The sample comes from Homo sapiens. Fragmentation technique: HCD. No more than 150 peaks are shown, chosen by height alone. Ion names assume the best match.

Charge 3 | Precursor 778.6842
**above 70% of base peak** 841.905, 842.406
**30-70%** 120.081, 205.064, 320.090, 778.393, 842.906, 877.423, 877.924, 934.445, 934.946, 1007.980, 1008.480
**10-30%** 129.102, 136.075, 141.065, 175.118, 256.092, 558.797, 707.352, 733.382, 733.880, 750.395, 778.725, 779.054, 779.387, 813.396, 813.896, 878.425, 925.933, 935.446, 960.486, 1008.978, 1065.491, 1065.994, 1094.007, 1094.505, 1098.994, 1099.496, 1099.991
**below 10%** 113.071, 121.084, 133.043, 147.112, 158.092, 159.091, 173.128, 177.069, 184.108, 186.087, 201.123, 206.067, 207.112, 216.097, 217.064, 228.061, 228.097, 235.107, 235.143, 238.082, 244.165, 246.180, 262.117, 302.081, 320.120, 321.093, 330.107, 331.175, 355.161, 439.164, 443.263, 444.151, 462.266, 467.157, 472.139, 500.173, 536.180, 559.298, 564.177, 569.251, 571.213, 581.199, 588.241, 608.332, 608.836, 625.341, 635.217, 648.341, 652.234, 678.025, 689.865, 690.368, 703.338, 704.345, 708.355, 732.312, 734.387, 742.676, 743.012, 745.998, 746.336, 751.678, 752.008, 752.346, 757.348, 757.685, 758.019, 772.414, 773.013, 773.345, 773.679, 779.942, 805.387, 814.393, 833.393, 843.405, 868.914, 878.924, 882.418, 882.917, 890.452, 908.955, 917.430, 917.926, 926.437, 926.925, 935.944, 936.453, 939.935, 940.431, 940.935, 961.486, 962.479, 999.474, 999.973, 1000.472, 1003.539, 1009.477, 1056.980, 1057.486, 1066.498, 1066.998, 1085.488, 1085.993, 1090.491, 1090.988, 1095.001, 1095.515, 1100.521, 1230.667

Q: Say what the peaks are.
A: 175.12 = y1, 462.27 = y4, 648.34 = y5, 960.49 = y8, 558.80 = y9^2+, 608.33 = y10^2+, 689.87 = y11^2+, 733.38 = y12^2+, 813.40 = y13^2+, 841.91 = y14^2+, 877.42 = y15^2+, 934.45 = y16^2+, 1007.98 = y17^2+, 1065.49 = y18^2+, 1094.01 = y19^2+, 205.06 = b2, 320.09 = b3, 467.16 = b4, 581.20 = b5, 652.23 = b6, 158.09 = y1-NH3, 833.39 = y14-NH3^2+, 868.91 = y15-NH3^2+, 925.93 = y16-NH3^2+, 999.47 = y17-NH3^2+, 1056.98 = y18-NH3^2+, 1085.49 = y19-NH3^2+, 141.07 = b2-CH4SO, 256.09 = b3-CH4SO, 302.08 = b3-H2O, 564.18 = b5-NH3, 588.24 = b6-CH4SO, 635.22 = b6-NH3, 177.07 = a2, 439.16 = a4, 757.35 = parent-CH4SO^3+, 773.01 = parent-NH3^3+, 173.13 = internal-SI-CO, 186.09 = internal-NA, 201.12 = internal-SI, 216.10 = internal-SQ, 262.12 = internal-FN, 120.08 = imm(F), 133.04 = imm(C(cam)), 136.08 = imm(Y), 159.09 = imm(W), 121.08 = imm(F) isotope, 206.07 = b2 isotope, 321.09 = b3 isotope, 559.30 = y9^2+ isotope, 608.84 = y10^2+ isotope, 690.37 = y11^2+ isotope, 733.88 = y12^2+ isotope, 734.39 = y12^2+ 2nd isotope, 757.69 = parent-CH4SO^3+ isotope, 758.02 = parent-CH4SO^3+ 2nd isotope, 773.35 = parent-NH3^3+ isotope, 773.68 = parent-NH3^3+ 2nd isotope, 813.90 = y13^2+ isotope, 814.39 = y13^2+ 2nd isotope, 842.41 = y14^2+ isotope, 842.91 = y14^2+ 2nd isotope, 843.41 = y14^2+ 3rd isotope, 877.92 = y15^2+ isotope, 878.43 = y15^2+ 2nd isotope, 878.92 = y15^2+ 3rd isotope, 926.44 = y16-NH3^2+ isotope, 934.95 = y16^2+ isotope, 935.45 = y16^2+ 2nd isotope, 935.94 = y16^2+ 3rd isotope, 961.49 = y8 isotope, 999.97 = y17-NH3^2+ isotope, 1000.47 = y17-NH3^2+ 2nd isotope, 1008.48 = y17^2+ isotope, 1008.98 = y17^2+ 2nd isotope, 1009.48 = y17^2+ 3rd isotope, 1057.49 = y18-NH3^2+ isotope, 1065.99 = y18^2+ isotope, 1066.50 = y18^2+ 2nd isotope, 1067.00 = y18^2+ 3rd isotope, 1085.99 = y19-NH3^2+ isotope, 1094.51 = y19^2+ isotope, 1095.00 = y19^2+ 2nd isotope

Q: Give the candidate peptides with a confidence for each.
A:
1) M(+15.99)GDFNAGC(+57.02)SYVRPSQWSSIR - 0.99